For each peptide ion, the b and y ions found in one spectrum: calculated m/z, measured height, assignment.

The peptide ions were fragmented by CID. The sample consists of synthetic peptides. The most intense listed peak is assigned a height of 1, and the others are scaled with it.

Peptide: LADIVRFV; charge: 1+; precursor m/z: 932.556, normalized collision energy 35
633.4083, 1.000 = y5
668.4090, 0.270 = b6
815.4774, 0.160 = b7
748.4352, 0.100 = y6
300.1554, 0.040 = b3
413.2395, 0.040 = b4
512.3079, 0.040 = b5
421.2558, 0.030 = y3
520.3242, 0.030 = y4
819.4723, 0.010 = y7

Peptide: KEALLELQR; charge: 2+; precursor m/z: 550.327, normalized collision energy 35
842.5094, 1.000 = y7
971.5520, 0.920 = y8
658.3882, 0.720 = y5
416.2616, 0.350 = y3
771.4723, 0.350 = y6
545.3042, 0.240 = y4
258.1448, 0.130 = b2
442.2660, 0.120 = b4
684.3926, 0.120 = b6
329.1819, 0.060 = b3
925.5353, 0.060 = b8
175.1190, 0.050 = y1
303.1775, 0.050 = y2
797.4767, 0.050 = b7
399.2420, 0.020 = b7 2+
555.3501, 0.020 = b5

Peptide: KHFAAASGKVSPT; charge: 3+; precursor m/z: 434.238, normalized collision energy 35
313.6741, 1.000 = b6 2+
385.7008, 0.727 = b8 2+
675.3672, 0.600 = y7
542.7985, 0.582 = b11 2+
588.3351, 0.527 = y6
357.1901, 0.473 = b7 2+
555.3038, 0.345 = b5
626.3409, 0.309 = b6
217.1183, 0.255 = y2
278.1555, 0.236 = b5 2+
413.2296, 0.218 = b3
338.1872, 0.182 = y7 2+
373.7058, 0.182 = y8 2+
484.2667, 0.182 = b4
586.8066, 0.146 = y12 2+
499.2825, 0.127 = b10 2+
591.3250, 0.127 = b12 2+
746.4043, 0.127 = y8
242.6370, 0.055 = b4 2+
266.1612, 0.055 = b2
304.1503, 0.055 = y3
531.3137, 0.055 = y5
449.7483, 0.036 = b9 2+
518.2771, 0.036 = y11 2+
409.2243, 0.018 = y9 2+
713.3729, 0.018 = b7
817.4414, 0.018 = y9

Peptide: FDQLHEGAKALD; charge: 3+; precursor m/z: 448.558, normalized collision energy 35
598.7990, 1.000 = y11 2+
541.2855, 0.948 = y10 2+
420.7141, 0.278 = y8 2+
263.1026, 0.258 = b2
477.2562, 0.237 = y9 2+
605.8144, 0.134 = b11 2+
574.3195, 0.124 = y6
321.1557, 0.093 = b5 2+
385.6770, 0.082 = b6 2+
703.3621, 0.082 = y7
391.1612, 0.072 = b3
549.2723, 0.052 = b10 2+
247.1288, 0.031 = y2
504.2453, 0.031 = b4
641.3042, 0.031 = b5
134.0448, 0.021 = y1
414.1878, 0.021 = b7 2+
513.7538, 0.021 = b9 2+
840.4210, 0.021 = y8
517.2980, 0.010 = y5

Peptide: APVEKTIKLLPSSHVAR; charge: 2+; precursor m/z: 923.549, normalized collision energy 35
753.4002, 1.000 = y7
980.6139, 0.590 = b9
979.5684, 0.550 = y9
866.4843, 0.540 = y8
1093.6980, 0.540 = b10
1107.6633, 0.400 = y10
867.5298, 0.380 = b8
1321.7950, 0.260 = y12
739.4349, 0.200 = b7
1220.7473, 0.160 = y11
725.4487, 0.140 = y13 2+
789.9699, 0.120 = y14 2+
525.3031, 0.100 = b5
626.3508, 0.080 = b6
888.0305, 0.080 = y16 2+
397.2082, 0.060 = b4
839.5042, 0.040 = y15 2+
656.3475, 0.030 = y6
1449.8900, 0.030 = y13
482.2834, 0.020 = y4
569.3154, 0.020 = y5
751.4405, 0.020 = b14 2+
836.4932, 0.020 = b16 2+
1671.9792, 0.020 = b16
800.9747, 0.010 = b15 2+
1190.7507, 0.010 = b11

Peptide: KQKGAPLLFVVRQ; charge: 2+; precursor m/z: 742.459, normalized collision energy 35
669.4244, 1.000 = b12 2+
971.6036, 0.990 = y8
1099.6622, 0.680 = y10
614.3823, 0.490 = y11 2+
678.4115, 0.410 = y12 2+
1227.7572, 0.340 = y11
513.3143, 0.170 = b5
648.3828, 0.160 = y5
1042.6407, 0.130 = y9
501.3144, 0.110 = y4
385.2558, 0.100 = b3
761.4669, 0.090 = y6
1337.8416, 0.080 = b12
983.6036, 0.070 = b9
723.4512, 0.060 = b7
836.5353, 0.060 = b8
1082.6721, 0.060 = b10
257.1608, 0.050 = b2
303.1775, 0.050 = y2
402.2459, 0.050 = y3
1181.7405, 0.050 = b11
874.5509, 0.040 = y7
1355.8158, 0.040 = y12
486.3055, 0.030 = y8 2+
610.3671, 0.030 = b6
442.2773, 0.020 = b4
521.8240, 0.020 = y9 2+
541.8397, 0.020 = b10 2+
550.3348, 0.020 = y10 2+
591.3739, 0.010 = b11 2+

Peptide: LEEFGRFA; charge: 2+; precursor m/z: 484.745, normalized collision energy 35
726.3569, 1.000 = y6
243.1339, 0.570 = b2
597.3143, 0.380 = y5
450.2459, 0.240 = y4
440.2216, 0.230 = b7 2+
372.1765, 0.200 = b3
519.2449, 0.080 = b4
732.3675, 0.070 = b6
237.1234, 0.060 = y2
855.3995, 0.050 = y7
363.6821, 0.030 = y6 2+
428.2034, 0.030 = y7 2+
393.2245, 0.020 = y3
879.4359, 0.010 = b7

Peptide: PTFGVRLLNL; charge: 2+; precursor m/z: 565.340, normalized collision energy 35
931.5724, 1.000 = y8
499.7927, 0.929 = b9 2+
884.5353, 0.690 = b8
784.5040, 0.500 = y7
628.4141, 0.262 = y5
246.1448, 0.190 = y2
199.1077, 0.167 = b2
442.7713, 0.167 = b8 2+
1032.6200, 0.167 = y9
771.4512, 0.143 = b7
466.2898, 0.119 = y8 2+
658.3671, 0.119 = b6
727.4825, 0.119 = y6
998.5782, 0.119 = b9
472.3130, 0.095 = y4
502.2660, 0.095 = b5
386.2292, 0.071 = b7 2+
403.1976, 0.071 = b4
516.8137, 0.071 = y9 2+
346.1761, 0.048 = b3
359.2289, 0.048 = y3